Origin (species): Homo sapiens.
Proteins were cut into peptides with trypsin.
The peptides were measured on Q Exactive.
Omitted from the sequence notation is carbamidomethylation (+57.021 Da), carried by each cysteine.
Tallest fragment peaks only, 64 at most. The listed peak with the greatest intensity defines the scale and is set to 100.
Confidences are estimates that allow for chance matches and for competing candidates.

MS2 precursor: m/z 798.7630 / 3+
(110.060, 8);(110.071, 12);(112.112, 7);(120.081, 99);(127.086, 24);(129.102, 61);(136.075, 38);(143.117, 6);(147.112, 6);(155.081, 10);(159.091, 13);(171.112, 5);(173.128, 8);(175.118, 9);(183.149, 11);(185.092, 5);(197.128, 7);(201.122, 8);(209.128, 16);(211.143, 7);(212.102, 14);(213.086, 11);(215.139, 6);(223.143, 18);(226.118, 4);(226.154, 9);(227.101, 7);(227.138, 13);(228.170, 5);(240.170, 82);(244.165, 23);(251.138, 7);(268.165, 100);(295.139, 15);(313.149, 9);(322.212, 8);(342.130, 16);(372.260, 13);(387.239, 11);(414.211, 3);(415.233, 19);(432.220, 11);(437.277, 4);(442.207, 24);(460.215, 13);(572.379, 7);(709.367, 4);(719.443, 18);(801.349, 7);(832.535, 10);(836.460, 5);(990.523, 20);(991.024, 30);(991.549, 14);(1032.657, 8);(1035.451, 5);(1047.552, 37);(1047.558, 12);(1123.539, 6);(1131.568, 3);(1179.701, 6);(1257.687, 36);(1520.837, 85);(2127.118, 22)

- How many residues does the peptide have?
  Number of residues: 21.

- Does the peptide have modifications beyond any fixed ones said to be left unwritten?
  Yep: an acetaldehyde adduct on the N-terminus.

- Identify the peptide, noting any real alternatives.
  (+26)-QLFPGGTFPEDFSILFTVKPK, 90%

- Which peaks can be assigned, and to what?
  268.165,b2
120.081,F immonium
1520.837,y13
240.170,a2
129.102,y1-H2O
991.024,y18++ isotope
127.086,a1
244.165,y2
2127.118,y19
990.523,y18++
415.233,b3
719.443,y6
342.130,internal-PED
212.102,internal-PGG
372.260,y3
460.215,internal-PGGTF
227.138,y2-NH3
387.239,a3
155.081,b1
832.535,y7
313.149,internal-PGGT
226.154,y2-H2O
1032.657,y9
201.122,internal-SI
173.128,internal-SI-CO
227.101,internal-PE
251.138,b2-NH3
572.379,y5
147.112,y1
1179.701,y10
228.170,internal-VK
709.367,b7-H2O